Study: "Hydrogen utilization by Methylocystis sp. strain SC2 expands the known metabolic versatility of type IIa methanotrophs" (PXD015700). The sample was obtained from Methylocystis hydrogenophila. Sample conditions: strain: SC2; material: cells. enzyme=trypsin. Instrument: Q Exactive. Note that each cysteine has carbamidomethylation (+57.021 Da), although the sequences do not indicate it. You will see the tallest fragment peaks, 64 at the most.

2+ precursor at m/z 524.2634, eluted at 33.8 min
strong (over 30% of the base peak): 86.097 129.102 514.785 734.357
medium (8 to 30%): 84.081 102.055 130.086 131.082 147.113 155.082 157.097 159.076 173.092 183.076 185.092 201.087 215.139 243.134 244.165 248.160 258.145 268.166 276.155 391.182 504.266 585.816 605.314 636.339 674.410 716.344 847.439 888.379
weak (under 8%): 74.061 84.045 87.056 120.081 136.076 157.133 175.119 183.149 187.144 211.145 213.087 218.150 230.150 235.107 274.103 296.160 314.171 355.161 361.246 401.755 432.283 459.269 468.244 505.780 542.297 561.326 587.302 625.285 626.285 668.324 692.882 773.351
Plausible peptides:
#1 EAIETLDEK, very strong
Theoretical neutral mass: 1046.5132 Da
Bond coverage: 7 of 8
Protein match: NADPH-dependent oxidoreductase (EHO51_12155, A0A3G8M8L8)
Order not shown by the fragments: E1-A2
Peak assignments: immonium T at 74.061, immonium E-H2O at 84.045, immonium K-NH3 at 84.081, immonium L/I at 86.097, a1 at 102.055, y1-H2O at 129.102, y1-NH3 at 130.086, y1 at 147.113, a2 at 173.092, b2-H2O at 183.076, internal TL-CO at 187.144, b2 at 201.087, internal TL at 215.139, internal IE at 243.134, y2-H2O at 258.145, y2 at 276.155, b3-H2O at 296.160, b3 at 314.171, y3 at 391.182, y4 at 504.266, y5-H2O at 587.302, y5 at 605.314, y6-H2O at 716.344, y6 at 734.357, y7 at 847.439